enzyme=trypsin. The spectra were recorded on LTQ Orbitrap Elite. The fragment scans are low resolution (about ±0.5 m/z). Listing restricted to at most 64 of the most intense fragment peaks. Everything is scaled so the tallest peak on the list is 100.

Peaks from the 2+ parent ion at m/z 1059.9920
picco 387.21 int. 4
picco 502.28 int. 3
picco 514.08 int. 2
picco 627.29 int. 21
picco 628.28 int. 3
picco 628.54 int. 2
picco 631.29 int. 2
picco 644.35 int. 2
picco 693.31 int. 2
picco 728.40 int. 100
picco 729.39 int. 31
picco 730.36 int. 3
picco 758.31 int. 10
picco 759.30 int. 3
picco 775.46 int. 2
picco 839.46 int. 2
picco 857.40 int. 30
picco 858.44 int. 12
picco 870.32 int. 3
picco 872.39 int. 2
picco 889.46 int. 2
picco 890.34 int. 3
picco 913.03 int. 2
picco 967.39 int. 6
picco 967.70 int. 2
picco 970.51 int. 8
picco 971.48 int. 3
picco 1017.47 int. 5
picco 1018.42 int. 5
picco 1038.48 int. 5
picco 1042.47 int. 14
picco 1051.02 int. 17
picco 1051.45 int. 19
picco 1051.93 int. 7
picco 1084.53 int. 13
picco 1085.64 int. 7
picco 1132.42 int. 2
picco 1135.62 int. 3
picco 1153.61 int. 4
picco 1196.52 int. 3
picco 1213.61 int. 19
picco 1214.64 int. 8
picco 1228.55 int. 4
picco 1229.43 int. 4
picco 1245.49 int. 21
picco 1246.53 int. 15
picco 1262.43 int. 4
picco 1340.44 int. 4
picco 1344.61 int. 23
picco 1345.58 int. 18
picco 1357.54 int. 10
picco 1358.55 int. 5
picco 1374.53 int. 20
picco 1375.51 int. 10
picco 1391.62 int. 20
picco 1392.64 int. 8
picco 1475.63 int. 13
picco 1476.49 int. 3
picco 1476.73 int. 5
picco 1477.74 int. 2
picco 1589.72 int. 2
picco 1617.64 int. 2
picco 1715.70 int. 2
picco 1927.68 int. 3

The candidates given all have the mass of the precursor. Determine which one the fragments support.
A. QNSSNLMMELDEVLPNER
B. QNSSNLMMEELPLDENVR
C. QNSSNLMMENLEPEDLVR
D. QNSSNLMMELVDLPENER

Candidate C.

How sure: firm
What each peak is: y3 387.21 | y4 502.28 | y5 631.29 | y6 728.40 | y7 857.40 | y8 970.51 | y9 1084.53 | y10 1213.61 | y11 1344.61 | y12 1475.63 | b6 644.35 | b11 1262.43 | b12 1391.62 | b14 1617.64 | y7-18 839.46 | y10-17 1196.52 | b5-17 514.08 | b6-17 627.29 | b7-17 758.31 | b8-17 889.46 | b9-18 1017.47 | b10-17 1132.42 | b11-17 1245.49 | b12-17 1374.53 | b15-17 1715.70 | b17-17 1927.68 | precursor-18^2 1051.02 | b6-17 M+1 628.28 | y6 M+1 729.39 | b7-17 M+1 759.30 | y7 M+1 858.44 | y8 M+1 971.48 | y9 M+1 1085.64 | y10 M+1 1214.64 | b11-17 M+1 1246.53 | y11 M+1 1345.58 | b12-17 M+1 1375.51 | b12 M+1 1392.64 | y12 M+1 1476.49